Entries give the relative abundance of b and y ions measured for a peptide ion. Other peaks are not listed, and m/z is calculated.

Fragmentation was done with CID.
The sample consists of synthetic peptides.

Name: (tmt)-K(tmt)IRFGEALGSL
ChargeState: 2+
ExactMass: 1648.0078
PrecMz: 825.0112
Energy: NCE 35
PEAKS
m/z=530.855; intensity=12; label=b5 2+
m/z=531.801; intensity=3; label=y10 2+
m/z=587.428; intensity=59; label=b1
m/z=589.319; intensity=2; label=y6
m/z=595.377; intensity=100; label=b6 2+
m/z=630.895; intensity=53; label=b7 2+
m/z=646.341; intensity=21; label=y7
m/z=687.437; intensity=45; label=b8 2+
m/z=700.512; intensity=8; label=b2
m/z=715.948; intensity=71; label=b9 2+
m/z=759.464; intensity=90; label=b10 2+
m/z=793.409; intensity=29; label=y8
m/z=856.613; intensity=5; label=b3
m/z=949.510; intensity=12; label=y9
m/z=1003.682; intensity=2; label=b4
m/z=1062.594; intensity=24; label=y10
m/z=1189.746; intensity=6; label=b6
m/z=1260.783; intensity=4; label=b7
m/z=1373.867; intensity=3; label=b8
m/z=1430.888; intensity=1; label=b9

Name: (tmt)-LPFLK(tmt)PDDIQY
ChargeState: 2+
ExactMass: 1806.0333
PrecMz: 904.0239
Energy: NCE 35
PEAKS
m/z=343.254; intensity=25; label=b1
m/z=529.362; intensity=6; label=b5 2+
m/z=587.375; intensity=6; label=b3
m/z=635.402; intensity=53; label=b7 2+
m/z=692.916; intensity=100; label=b8 2+
m/z=700.460; intensity=6; label=b4
m/z=732.900; intensity=8; label=y10 2+
m/z=749.458; intensity=14; label=b9 2+
m/z=750.330; intensity=14; label=y6
m/z=813.487; intensity=32; label=b10 2+
m/z=1057.717; intensity=18; label=b5
m/z=1107.588; intensity=9; label=y7
m/z=1220.672; intensity=4; label=y8
m/z=1367.741; intensity=1; label=y9
m/z=1384.824; intensity=2; label=b8
m/z=1464.794; intensity=52; label=y10
m/z=1497.908; intensity=2; label=b9

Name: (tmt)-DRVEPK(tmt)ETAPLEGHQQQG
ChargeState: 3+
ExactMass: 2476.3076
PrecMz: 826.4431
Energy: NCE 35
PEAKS
m/z=345.197; intensity=13; label=b1
m/z=365.208; intensity=3; label=b4 2+
m/z=460.215; intensity=3; label=y4
m/z=501.298; intensity=5; label=b2
m/z=583.283; intensity=2; label=y11 2+
m/z=592.364; intensity=8; label=b6 2+
m/z=597.274; intensity=5; label=y5
m/z=600.367; intensity=3; label=b3
m/z=647.805; intensity=2; label=y12 2+
m/z=654.295; intensity=18; label=y6
m/z=656.885; intensity=28; label=b7 2+
m/z=707.409; intensity=23; label=b8 2+
m/z=729.409; intensity=45; label=b4
m/z=742.927; intensity=47; label=b9 2+
m/z=783.338; intensity=7; label=y7
m/z=791.454; intensity=7; label=b10 2+
m/z=847.996; intensity=13; label=b11 2+
m/z=874.960; intensity=15; label=y14 2+
m/z=912.517; intensity=100; label=b12 2+
m/z=939.481; intensity=2; label=y15 2+
m/z=941.028; intensity=33; label=b13 2+
m/z=989.016; intensity=8; label=y16 2+
m/z=993.475; intensity=18; label=y9
m/z=1009.557; intensity=68; label=b14 2+
m/z=1064.512; intensity=12; label=y10
m/z=1067.066; intensity=25; label=y17 2+
m/z=1073.586; intensity=43; label=b15 2+
m/z=1137.616; intensity=12; label=b16 2+
m/z=1165.560; intensity=7; label=y11

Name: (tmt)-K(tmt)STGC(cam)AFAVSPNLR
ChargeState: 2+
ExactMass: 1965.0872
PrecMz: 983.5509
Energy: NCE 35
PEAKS
m/z=499.299; intensity=19; label=y4
m/z=567.790; intensity=3; label=y10 2+
m/z=586.331; intensity=43; label=y5
m/z=587.428; intensity=39; label=b1
m/z=605.836; intensity=15; label=b7 2+
m/z=641.355; intensity=22; label=b8 2+
m/z=674.460; intensity=9; label=b2
m/z=685.399; intensity=11; label=y6
m/z=690.340; intensity=3; label=y13 2+
m/z=690.889; intensity=24; label=b9 2+
m/z=734.405; intensity=19; label=b10 2+
m/z=756.436; intensity=22; label=y7
m/z=775.508; intensity=7; label=b3
m/z=832.529; intensity=5; label=b4
m/z=839.953; intensity=9; label=b12 2+
m/z=896.495; intensity=20; label=b13 2+
m/z=903.505; intensity=15; label=y8
m/z=974.542; intensity=35; label=y9
m/z=992.560; intensity=5; label=b5
m/z=1063.597; intensity=18; label=b6
m/z=1134.572; intensity=4; label=y10
m/z=1191.594; intensity=20; label=y11
m/z=1210.665; intensity=28; label=b7
m/z=1281.703; intensity=36; label=b8
m/z=1292.642; intensity=19; label=y12
m/z=1379.674; intensity=72; label=y13
m/z=1380.771; intensity=100; label=b9
m/z=1467.803; intensity=32; label=b10
m/z=1678.899; intensity=8; label=b12
m/z=1791.983; intensity=22; label=b13

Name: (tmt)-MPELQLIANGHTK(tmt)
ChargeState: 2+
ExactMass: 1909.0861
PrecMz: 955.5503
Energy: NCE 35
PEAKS
m/z=361.211; intensity=60; label=b1
m/z=376.276; intensity=29; label=y1
m/z=458.263; intensity=5; label=b2
m/z=477.323; intensity=38; label=y2
m/z=485.288; intensity=2; label=y7 2+
m/z=541.830; intensity=6; label=y8 2+
m/z=587.306; intensity=30; label=b3
m/z=605.859; intensity=2; label=y9 2+
m/z=614.382; intensity=16; label=y3
m/z=662.401; intensity=8; label=y10 2+
m/z=671.404; intensity=41; label=y4
m/z=700.390; intensity=31; label=b4
m/z=717.392; intensity=18; label=b11 2+
m/z=726.922; intensity=2; label=y11 2+
m/z=767.916; intensity=17; label=b12 2+
m/z=775.449; intensity=80; label=y12 2+
m/z=785.447; intensity=52; label=y5
m/z=828.449; intensity=47; label=b5
m/z=856.484; intensity=97; label=y6
m/z=941.533; intensity=52; label=b6
m/z=969.568; intensity=45; label=y7
m/z=1054.617; intensity=60; label=b7
m/z=1082.652; intensity=43; label=y8
m/z=1125.654; intensity=24; label=b8
m/z=1210.711; intensity=14; label=y9
m/z=1239.697; intensity=27; label=b9
m/z=1296.718; intensity=19; label=b10
m/z=1323.795; intensity=21; label=y10
m/z=1433.777; intensity=20; label=b11
m/z=1452.837; intensity=6; label=y11
m/z=1534.825; intensity=18; label=b12
m/z=1549.890; intensity=100; label=y12

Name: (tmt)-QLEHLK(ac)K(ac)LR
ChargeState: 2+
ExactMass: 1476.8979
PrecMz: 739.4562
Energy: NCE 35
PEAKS
m/z=288.203; intensity=6; label=y2
m/z=358.229; intensity=55; label=b1
m/z=369.211; intensity=7; label=b4 2+
m/z=371.253; intensity=1; label=y5 2+
m/z=425.753; intensity=3; label=b5 2+
m/z=439.782; intensity=3; label=y6 2+
m/z=458.309; intensity=17; label=y3
m/z=471.313; intensity=36; label=b2
m/z=504.303; intensity=8; label=y7 2+
m/z=510.806; intensity=26; label=b6 2+
m/z=560.846; intensity=9; label=y8 2+
m/z=595.858; intensity=77; label=b7 2+
m/z=600.355; intensity=91; label=b3
m/z=628.414; intensity=38; label=y4
m/z=652.400; intensity=23; label=b8 2+
m/z=741.498; intensity=2; label=y5
m/z=850.498; intensity=31; label=b5
m/z=878.557; intensity=100; label=y6
m/z=1007.600; intensity=56; label=y7
m/z=1020.604; intensity=32; label=b6
m/z=1120.684; intensity=78; label=y8
m/z=1190.709; intensity=15; label=b7
m/z=1303.794; intensity=30; label=b8

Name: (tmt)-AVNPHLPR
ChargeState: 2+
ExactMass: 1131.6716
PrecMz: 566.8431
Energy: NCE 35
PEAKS
m/z=175.119; intensity=10; label=y1
m/z=261.661; intensity=1; label=y4 2+
m/z=272.172; intensity=31; label=y2
m/z=301.207; intensity=33; label=b1
m/z=367.209; intensity=5; label=y6 2+
m/z=374.719; intensity=46; label=b5 2+
m/z=385.256; intensity=9; label=y3
m/z=400.276; intensity=27; label=b2
m/z=416.743; intensity=2; label=y7 2+
m/z=431.261; intensity=100; label=b6 2+
m/z=479.787; intensity=8; label=b7 2+
m/z=514.319; intensity=73; label=b3
m/z=522.315; intensity=25; label=y4
m/z=611.371; intensity=11; label=b4
m/z=619.367; intensity=51; label=y5
m/z=733.410; intensity=33; label=y6
m/z=748.430; intensity=54; label=b5
m/z=832.479; intensity=36; label=y7
m/z=861.514; intensity=63; label=b6
m/z=958.567; intensity=12; label=b7

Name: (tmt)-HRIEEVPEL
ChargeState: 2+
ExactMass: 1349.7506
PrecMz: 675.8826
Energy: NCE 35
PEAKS
m/z=261.145; intensity=1; label=y2
m/z=358.197; intensity=32; label=y3
m/z=367.229; intensity=2; label=b1
m/z=383.232; intensity=9; label=b4 2+
m/z=447.753; intensity=53; label=b5 2+
m/z=457.266; intensity=3; label=y4
m/z=497.288; intensity=41; label=b6 2+
m/z=523.330; intensity=3; label=b2
m/z=545.814; intensity=19; label=b7 2+
m/z=610.335; intensity=100; label=b8 2+
m/z=636.414; intensity=2; label=b3
m/z=765.457; intensity=7; label=b4
m/z=894.500; intensity=30; label=b5
m/z=984.536; intensity=4; label=y8
m/z=993.568; intensity=72; label=b6
m/z=1219.663; intensity=1; label=b8

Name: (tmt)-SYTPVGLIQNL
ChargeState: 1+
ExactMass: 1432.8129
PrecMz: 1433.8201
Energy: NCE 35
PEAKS
m/z=480.266; intensity=10; label=b2
m/z=581.313; intensity=39; label=b3
m/z=678.366; intensity=1; label=b4
m/z=756.461; intensity=2; label=y7
m/z=777.434; intensity=52; label=b5
m/z=834.456; intensity=33; label=b6
m/z=853.514; intensity=34; label=y8
m/z=947.540; intensity=89; label=b7
m/z=954.562; intensity=12; label=y9
m/z=1060.624; intensity=81; label=b8
m/z=1117.625; intensity=2; label=y10
m/z=1188.683; intensity=60; label=b9
m/z=1302.725; intensity=100; label=b10

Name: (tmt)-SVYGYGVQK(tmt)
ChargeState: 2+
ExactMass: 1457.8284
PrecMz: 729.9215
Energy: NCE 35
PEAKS
m/z=317.202; intensity=42; label=b1
m/z=376.276; intensity=39; label=y1
m/z=416.271; intensity=57; label=b2
m/z=504.334; intensity=44; label=y2
m/z=579.334; intensity=73; label=b3
m/z=603.403; intensity=17; label=y3
m/z=636.355; intensity=43; label=b4
m/z=660.424; intensity=89; label=y4
m/z=799.419; intensity=46; label=b5
m/z=823.488; intensity=34; label=y5
m/z=856.440; intensity=33; label=b6
m/z=880.509; intensity=99; label=y6
m/z=955.509; intensity=45; label=b7
m/z=1043.572; intensity=100; label=y7
m/z=1083.567; intensity=38; label=b8
m/z=1142.641; intensity=29; label=y8

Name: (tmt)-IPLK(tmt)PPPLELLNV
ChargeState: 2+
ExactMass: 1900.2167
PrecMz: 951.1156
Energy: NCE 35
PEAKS
m/z=458.297; intensity=1; label=y4
m/z=552.881; intensity=2; label=b6 2+
m/z=553.391; intensity=5; label=b3
m/z=587.340; intensity=2; label=y5
m/z=657.949; intensity=5; label=b8 2+
m/z=722.471; intensity=76; label=b9 2+
m/z=779.013; intensity=83; label=b10 2+
m/z=779.992; intensity=9; label=y12 2+
m/z=835.555; intensity=49; label=b11 2+
m/z=894.529; intensity=3; label=y8
m/z=910.649; intensity=100; label=b4
m/z=1007.702; intensity=6; label=b5
m/z=1314.891; intensity=4; label=b8
m/z=1443.934; intensity=9; label=b9
m/z=1557.018; intensity=2; label=b10
m/z=1558.977; intensity=5; label=y12

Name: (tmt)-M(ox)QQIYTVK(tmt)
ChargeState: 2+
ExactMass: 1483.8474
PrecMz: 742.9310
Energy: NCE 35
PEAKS
m/z=376.276; intensity=100; label=y1
m/z=377.206; intensity=32; label=b1
m/z=475.344; intensity=38; label=y2
m/z=490.803; intensity=1; label=y6 2+
m/z=505.264; intensity=16; label=b2
m/z=576.392; intensity=65; label=y3
m/z=633.323; intensity=46; label=b3
m/z=746.407; intensity=4; label=b4
m/z=852.539; intensity=55; label=y5
m/z=909.470; intensity=34; label=b5
m/z=980.598; intensity=34; label=y6
m/z=1010.518; intensity=22; label=b6
m/z=1108.656; intensity=47; label=y7
m/z=1109.586; intensity=53; label=b7

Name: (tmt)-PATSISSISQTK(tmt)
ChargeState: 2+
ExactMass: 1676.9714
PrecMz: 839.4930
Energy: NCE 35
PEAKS
m/z=327.223; intensity=1; label=b1
m/z=376.276; intensity=33; label=y1
m/z=398.260; intensity=32; label=b2
m/z=477.323; intensity=32; label=y2
m/z=499.308; intensity=31; label=b3
m/z=586.340; intensity=49; label=b4
m/z=605.382; intensity=19; label=y3
m/z=640.867; intensity=2; label=y10 2+
m/z=676.385; intensity=5; label=y11 2+
m/z=692.414; intensity=95; label=y4
m/z=699.424; intensity=41; label=b5
m/z=786.456; intensity=46; label=b6
m/z=805.498; intensity=31; label=y5
m/z=873.488; intensity=27; label=b7
m/z=892.530; intensity=38; label=y6
m/z=979.562; intensity=100; label=y7
m/z=986.572; intensity=27; label=b8
m/z=1073.604; intensity=19; label=b9
m/z=1092.646; intensity=32; label=y8
m/z=1179.678; intensity=44; label=y9
m/z=1201.663; intensity=15; label=b10
m/z=1280.726; intensity=31; label=y10
m/z=1302.710; intensity=21; label=b11
m/z=1351.763; intensity=10; label=y11

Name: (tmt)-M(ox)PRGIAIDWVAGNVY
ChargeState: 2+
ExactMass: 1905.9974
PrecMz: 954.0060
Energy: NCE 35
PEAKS
m/z=377.206; intensity=6; label=b1
m/z=523.251; intensity=6; label=y5
m/z=550.310; intensity=32; label=b8 2+
m/z=643.350; intensity=15; label=b9 2+
m/z=692.884; intensity=26; label=b10 2+
m/z=728.403; intensity=21; label=b11 2+
m/z=756.913; intensity=18; label=b12 2+
m/z=800.465; intensity=15; label=b5
m/z=808.399; intensity=32; label=y7
m/z=813.935; intensity=100; label=b13 2+
m/z=863.469; intensity=91; label=b14 2+
m/z=871.502; intensity=3; label=b6
m/z=984.586; intensity=9; label=b7
m/z=1036.510; intensity=18; label=y9
m/z=1099.613; intensity=76; label=b8
m/z=1285.693; intensity=6; label=b9
m/z=1384.761; intensity=18; label=b10
m/z=1455.798; intensity=6; label=b11
m/z=1512.819; intensity=3; label=b12
m/z=1530.806; intensity=15; label=y14